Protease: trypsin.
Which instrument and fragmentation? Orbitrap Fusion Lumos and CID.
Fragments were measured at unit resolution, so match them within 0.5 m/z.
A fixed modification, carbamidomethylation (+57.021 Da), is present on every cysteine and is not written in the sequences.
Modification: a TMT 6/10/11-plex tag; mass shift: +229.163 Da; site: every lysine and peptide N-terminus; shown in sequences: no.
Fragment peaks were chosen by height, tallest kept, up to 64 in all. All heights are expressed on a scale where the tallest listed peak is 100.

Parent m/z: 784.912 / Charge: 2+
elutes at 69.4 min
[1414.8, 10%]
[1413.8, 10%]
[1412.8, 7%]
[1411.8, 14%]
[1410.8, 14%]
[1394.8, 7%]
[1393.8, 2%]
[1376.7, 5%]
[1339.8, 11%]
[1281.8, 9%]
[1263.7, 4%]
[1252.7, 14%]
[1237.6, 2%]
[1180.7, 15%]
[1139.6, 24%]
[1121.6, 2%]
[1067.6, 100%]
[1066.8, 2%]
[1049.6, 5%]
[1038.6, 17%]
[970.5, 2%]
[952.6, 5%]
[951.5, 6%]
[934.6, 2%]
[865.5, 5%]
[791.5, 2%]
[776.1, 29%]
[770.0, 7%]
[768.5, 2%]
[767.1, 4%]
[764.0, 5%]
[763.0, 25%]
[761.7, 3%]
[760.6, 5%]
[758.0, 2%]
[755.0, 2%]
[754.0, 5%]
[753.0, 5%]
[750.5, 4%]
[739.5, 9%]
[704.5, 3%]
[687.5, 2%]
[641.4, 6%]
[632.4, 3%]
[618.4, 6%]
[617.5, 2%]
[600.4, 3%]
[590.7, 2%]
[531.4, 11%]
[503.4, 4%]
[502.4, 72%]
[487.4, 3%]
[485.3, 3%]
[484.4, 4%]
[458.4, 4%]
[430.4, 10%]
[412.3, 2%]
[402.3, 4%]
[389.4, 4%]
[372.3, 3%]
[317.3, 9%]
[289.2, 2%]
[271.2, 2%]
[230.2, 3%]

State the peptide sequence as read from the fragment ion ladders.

Given a precursor m/z of 784.912 and a charge of 2+, the neutral mass equals 1567.809 Da.

In the y series, reading runs from the C-terminus and begins at water plus a proton (19.018):
y ion 389.4: +370.4 = unidentified residues
y ion 502.4: +113.0 = L/I
y ion 617.5: +115.1 = D
y ion 704.5: +87.0 = S
y ion 791.5: +87.0 = S
y ion 951.5: +160.0 = C(+57.02)
y ion 1038.6: +87.1 = S
y ion 1139.6: +101.0 = T
y ion 1252.7: +113.1 = L/I
Beyond the last y ion, up to the whole peptide (MH+): 316.1 = S with the terminal +229.16

b ladder (N-terminus first), start = proton (1.007):
b1 317.3: +316.3 = S with the terminal +229.16
b2 430.4: +113.1 = L/I
b3 531.4: +101.0 = T
b4 618.4: +87.0 = S
b6 865.5: +247.1 = possibly C(+57.02) + S (order not shown)
b7 952.6: +87.1 = S
b8 1067.6: +115.0 = D
b9 1180.7: +113.1 = L/I
b10 1281.8: +101.1 = T
b11 1394.8: +113.0 = L/I
Final b -> MH+ less water: 156.0 = R

The match is the peptide SLTSCSSDITLR. Its calculated mass is 1567.808 Da. The mass differences alone cannot distinguish L from I.

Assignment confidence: 99%
Fragment ions:
| m/z | ion |
|---|---|
| 389.4 | y3 |
| 502.4 | y4 |
| 617.5 | y5 |
| 704.5 | y6 |
| 791.5 | y7 |
| 951.5 | y8 |
| 1038.6 | y9 |
| 1139.6 | y10 |
| 1252.7 | y11 |
| 317.3 | b1 |
| 430.4 | b2 |
| 531.4 | b3 |
| 618.4 | b4 |
| 865.5 | b6 |
| 952.6 | b7 |
| 1067.6 | b8 |
| 1180.7 | b9 |
| 1281.8 | b10 |
| 1394.8 | b11 |
| 271.2 | y2-NH3 |
| 372.3 | y3-NH3 |
| 484.4 | y4-H2O |
| 687.5 | y6-NH3 |
| 1121.6 | y10-H2O |
| 412.3 | b2-H2O |
| 1049.6 | b8-H2O |
| 1263.7 | b10-H2O |
| 1376.7 | b11-H2O |
| 402.3 | a2 |
| 750.5 | a5 |
| 776.1 | precursor-H2O^2 |